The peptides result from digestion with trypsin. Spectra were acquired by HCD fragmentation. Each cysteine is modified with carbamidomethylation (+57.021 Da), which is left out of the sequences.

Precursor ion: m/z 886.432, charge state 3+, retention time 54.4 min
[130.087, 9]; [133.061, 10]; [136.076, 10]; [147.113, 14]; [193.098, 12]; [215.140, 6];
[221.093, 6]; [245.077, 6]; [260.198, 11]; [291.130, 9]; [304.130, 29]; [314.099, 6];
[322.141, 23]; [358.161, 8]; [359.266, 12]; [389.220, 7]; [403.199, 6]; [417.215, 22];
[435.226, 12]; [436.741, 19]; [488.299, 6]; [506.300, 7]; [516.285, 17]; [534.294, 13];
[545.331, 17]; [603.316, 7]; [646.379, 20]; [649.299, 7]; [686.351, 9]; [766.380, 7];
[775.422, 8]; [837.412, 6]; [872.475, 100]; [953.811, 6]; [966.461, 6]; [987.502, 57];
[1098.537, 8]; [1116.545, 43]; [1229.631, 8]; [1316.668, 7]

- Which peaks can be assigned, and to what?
  130.087: y1-NH3, 136.076: Imm-Y, 147.113: y1, 193.098: a2, 215.140: internal TI, 221.093: b2, 245.077: internal DE, 260.198: y2, 304.130: b3-H2O, 322.141: b3, 358.161: internal ELD, 359.266: y3, 417.215: b4-H2O, 435.226: b4, 436.741: y8++, 506.300: a5, 516.285: b5-H2O, 534.294: b5, 545.331: y5, 603.316: b6-H2O, 646.379: y6, 766.380: b7-H2O, 775.422: y7, 837.412: y15++, 872.475: y8, 966.461: b9-H2O, 987.502: y9, 1098.537: y10-H2O, 1116.545: y10, 1229.631: y11, 1316.668: y12

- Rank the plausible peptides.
  GYTIVSYAELDESLEDPETGEVIK, 99%

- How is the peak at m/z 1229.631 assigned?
  m/z 1229.631 is due to y11, that is, the last 11 residues (LEDPETGEVIK), charge 1+.

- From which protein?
  V-type proton ATPase 116 kDa subunit a 2 (ATP6V0A2, Q9Y487), residues 198 to 221.

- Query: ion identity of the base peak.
  Assignment for m/z 872.475: y8, i.e. the last 8 residues (PETGEVIK), charge 1+.

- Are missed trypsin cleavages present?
  None.